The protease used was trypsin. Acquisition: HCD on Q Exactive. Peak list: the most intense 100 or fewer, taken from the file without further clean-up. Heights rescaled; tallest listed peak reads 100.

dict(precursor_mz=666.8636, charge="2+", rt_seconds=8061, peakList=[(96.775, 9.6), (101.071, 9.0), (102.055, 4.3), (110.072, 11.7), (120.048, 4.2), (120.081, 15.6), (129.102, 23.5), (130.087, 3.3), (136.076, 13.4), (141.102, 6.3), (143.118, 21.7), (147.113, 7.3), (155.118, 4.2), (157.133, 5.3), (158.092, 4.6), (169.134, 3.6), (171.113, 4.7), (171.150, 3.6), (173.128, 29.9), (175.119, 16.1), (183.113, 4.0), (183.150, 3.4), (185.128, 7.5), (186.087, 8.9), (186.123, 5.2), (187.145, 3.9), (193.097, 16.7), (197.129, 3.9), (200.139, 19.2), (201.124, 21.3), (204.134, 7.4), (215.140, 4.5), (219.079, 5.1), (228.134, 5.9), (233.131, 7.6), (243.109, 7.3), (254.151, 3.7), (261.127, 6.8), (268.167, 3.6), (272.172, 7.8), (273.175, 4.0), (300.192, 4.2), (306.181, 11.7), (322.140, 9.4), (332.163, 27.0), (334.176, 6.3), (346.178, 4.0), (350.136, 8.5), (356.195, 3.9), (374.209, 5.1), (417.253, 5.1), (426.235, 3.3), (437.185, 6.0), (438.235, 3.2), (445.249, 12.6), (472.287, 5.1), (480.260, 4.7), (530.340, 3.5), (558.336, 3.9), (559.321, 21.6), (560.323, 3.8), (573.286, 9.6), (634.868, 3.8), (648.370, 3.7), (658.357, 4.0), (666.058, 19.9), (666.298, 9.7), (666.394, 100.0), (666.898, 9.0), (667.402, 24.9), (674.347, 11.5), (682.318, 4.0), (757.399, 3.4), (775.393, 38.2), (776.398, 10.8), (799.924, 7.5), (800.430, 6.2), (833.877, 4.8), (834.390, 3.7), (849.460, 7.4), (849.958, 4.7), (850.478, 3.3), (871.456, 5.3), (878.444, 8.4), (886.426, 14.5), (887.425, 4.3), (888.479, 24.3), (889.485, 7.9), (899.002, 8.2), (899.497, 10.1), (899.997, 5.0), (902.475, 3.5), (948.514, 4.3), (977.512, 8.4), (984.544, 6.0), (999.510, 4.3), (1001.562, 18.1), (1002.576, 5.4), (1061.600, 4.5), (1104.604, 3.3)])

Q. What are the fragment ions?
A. 157.133 -> a2, 158.092 -> y1-NH3, 175.119 -> y1, 185.128 -> b2, 268.167 -> b3-CH4SO, 332.163 -> b3, 374.209 -> internal M[+15.9949]LL, 417.253 -> a4, 445.249 -> b4, 472.287 -> y4, 530.340 -> a5, 558.336 -> b5, 559.321 -> y5, 560.323 -> y5 M+1, 634.868 -> precursor-CH4SO 2+, 674.347 -> y6, 775.393 -> y7, 776.398 -> y7 M+1, 871.456 -> y8-NH3, 888.479 -> y8, 889.485 -> y8 M+1, 984.544 -> y9-NH3, 1001.562 -> y9

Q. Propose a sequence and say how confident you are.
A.
#1 LAM[+15.9949]LLTDSPSIR - 99%

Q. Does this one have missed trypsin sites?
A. Missed sites: 0.

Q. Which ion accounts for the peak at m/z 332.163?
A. Peak at m/z 332.163, assigned b3: the first 3 residues (LAM), charge 1+.

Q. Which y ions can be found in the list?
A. y1, y4, y5, y6, y7, y8 and y9.